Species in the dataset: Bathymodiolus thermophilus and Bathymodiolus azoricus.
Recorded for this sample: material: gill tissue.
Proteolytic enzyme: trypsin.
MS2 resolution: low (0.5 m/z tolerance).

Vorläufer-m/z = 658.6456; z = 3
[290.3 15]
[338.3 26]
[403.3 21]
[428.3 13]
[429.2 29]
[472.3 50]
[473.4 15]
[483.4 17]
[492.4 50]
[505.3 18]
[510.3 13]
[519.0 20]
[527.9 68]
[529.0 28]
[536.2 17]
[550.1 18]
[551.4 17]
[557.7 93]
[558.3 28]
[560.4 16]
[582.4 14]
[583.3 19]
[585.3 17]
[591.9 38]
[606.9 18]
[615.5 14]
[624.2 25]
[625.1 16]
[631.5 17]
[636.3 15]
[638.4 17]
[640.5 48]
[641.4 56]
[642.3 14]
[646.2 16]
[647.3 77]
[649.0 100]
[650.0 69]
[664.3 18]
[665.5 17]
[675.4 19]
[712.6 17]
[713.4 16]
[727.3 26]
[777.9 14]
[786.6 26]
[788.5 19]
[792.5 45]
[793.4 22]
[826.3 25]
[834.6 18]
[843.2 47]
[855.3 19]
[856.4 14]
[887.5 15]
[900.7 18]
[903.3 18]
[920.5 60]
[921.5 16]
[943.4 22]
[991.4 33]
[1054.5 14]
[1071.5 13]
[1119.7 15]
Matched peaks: 290.3 y2 +DR, 403.3 y3 +I, 664.3 y5 +NF, 792.5 y6 +Q, 920.5 y7 +Q, 991.4 y8 +A, 1119.7 y9 +Q, 560.4 y9²⁺, 788.5 y14²⁺, 585.3 b5, 727.3 b7 +AA, 855.3 b8 +Q, 428.3 b8²⁺, 492.4 b9²⁺ +Q, 1054.5 b10 +A, 527.9 b10²⁺, 591.9 b11²⁺ +Q, 786.6 b14²⁺ +QNF, 843.2 b15²⁺ +I, 900.7 b16²⁺ +D, 483.4 b9-H2O²⁺, 793.4 y6 isotope, 921.5 y7 isotope
Leading candidate: FHNADAAQQAQQNFIDR
Assignment confidence: confident, 99%
Theoretical neutral mass: 1972.9140 Da
Error: +0.5 ppm
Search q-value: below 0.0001
Precursor neutral mass: 1972.915 Da